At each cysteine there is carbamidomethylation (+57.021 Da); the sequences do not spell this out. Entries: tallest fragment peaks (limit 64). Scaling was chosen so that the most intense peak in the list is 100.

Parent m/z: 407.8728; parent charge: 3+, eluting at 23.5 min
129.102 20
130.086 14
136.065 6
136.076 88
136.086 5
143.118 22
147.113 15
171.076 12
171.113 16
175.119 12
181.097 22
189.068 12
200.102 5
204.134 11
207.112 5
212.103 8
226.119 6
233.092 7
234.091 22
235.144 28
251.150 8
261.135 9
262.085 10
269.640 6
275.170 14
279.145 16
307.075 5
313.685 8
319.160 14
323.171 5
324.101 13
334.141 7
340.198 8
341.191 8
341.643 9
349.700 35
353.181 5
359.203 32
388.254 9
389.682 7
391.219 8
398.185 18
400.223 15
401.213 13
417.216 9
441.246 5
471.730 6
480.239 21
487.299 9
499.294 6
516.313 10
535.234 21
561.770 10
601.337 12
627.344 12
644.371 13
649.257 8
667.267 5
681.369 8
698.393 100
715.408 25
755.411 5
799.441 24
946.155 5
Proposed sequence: VYCTPNKPSR
Conf.: 99%
Runners-up: nothing close
Modifications: only the fixed ones
Calculated monoisotopic mass: 1220.5972 Da
Precursor mass error: -0.5 ppm
Backbone bonds with an ion: 8 of 9
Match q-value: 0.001
Measured neutral mass: 1220.597 Da
Cleavage: one end was not made by the enzyme
Order not fixed by the main ion series: P8-S9
Assignments: 175.119 is y1 | 359.203 is y3 | 487.299 is y4 | 601.337 is y5 | 698.393 is y6 | 349.700 is y6++ | 799.441 is y7 | 400.223 is y7++ | 480.239 is y8++ | 561.770 is y9++ | 341.191 is y3-H2O | 681.369 is y6-NH3 | 391.219 is y7-H2O++ | 471.730 is b8-H2O++ | 235.144 is a2 | 212.103 is internal PN | 234.091 is internal CT-CO | 262.085 is internal CT | 324.101 is internal YC | 340.198 is internal PNK | 441.246 is internal TPNK | 136.076 is immonium Y

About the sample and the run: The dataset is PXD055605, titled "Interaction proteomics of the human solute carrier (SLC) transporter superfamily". This sample is of Homo sapiens origin. The sample: strain: HEK 293 Jump In T-REx; material: cells; genotype: overexpression of strep-HA-tagged SLC15A3; treatment: doxycycline induction; dose: 1 µg/mL doxycycline; time: 24 h induction; medium: high-glucose DMEM with 10% FBS; extract: StrepTactin affinity purification. For digestion, trypsin was used. Peptides were fragmented with HCD and the spectra were recorded on Q Exactive.